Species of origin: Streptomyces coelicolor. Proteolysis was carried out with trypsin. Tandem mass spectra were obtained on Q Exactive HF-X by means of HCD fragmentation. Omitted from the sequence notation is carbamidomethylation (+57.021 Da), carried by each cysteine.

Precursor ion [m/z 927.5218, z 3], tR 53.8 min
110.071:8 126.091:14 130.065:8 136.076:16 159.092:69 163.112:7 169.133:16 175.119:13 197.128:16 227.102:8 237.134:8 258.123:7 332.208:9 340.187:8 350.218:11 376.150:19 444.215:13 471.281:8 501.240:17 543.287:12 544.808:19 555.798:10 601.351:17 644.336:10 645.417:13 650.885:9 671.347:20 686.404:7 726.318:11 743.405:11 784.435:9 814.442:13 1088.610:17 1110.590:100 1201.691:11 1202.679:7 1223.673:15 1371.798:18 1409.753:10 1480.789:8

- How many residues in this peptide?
  A total of 26 residues.

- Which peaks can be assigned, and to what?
  175.119 (y1+ +R) | 444.215 (y4+ +PGD) | 501.240 (y5+ +G) | 671.347 (y7+ +GL) | 784.435 (y8+ +L) | 1110.590 (y11+ +PTQ) | 555.798 (y11++) | 1223.673 (y12+ +L) | 1409.753 (y13+ +W) | 1480.789 (y14+ +A) | 237.134 (b2+ +HV) | 350.218 (b3+ +L) | 1088.610 (b10+) | 544.808 (b10++) | 1201.691 (b11+ +L) | 601.351 (b11++) | 650.885 (b12++ +V) | 1371.798 (b13+ +A) | 686.404 (b13++) | 332.208 (b3-H2O+) | 471.281 (b9-H2O++) | 169.133 (int PV-CO) | 197.128 (int PV) | 258.123 (int AW) | 110.071 (imm. H) | 126.091 (imm. K(ac)-NH3) | 159.092 (imm. W)

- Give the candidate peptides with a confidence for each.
  HVLPVVGSK[Acetyl]ELVAWLPTQLGLGPGDR
Probability: 99%
Other candidates: none found

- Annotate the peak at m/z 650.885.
  Ion: b12++. m/z: 650.885. Corresponds to the first 12 residues (HVLPVVGSKELV), charge 2+.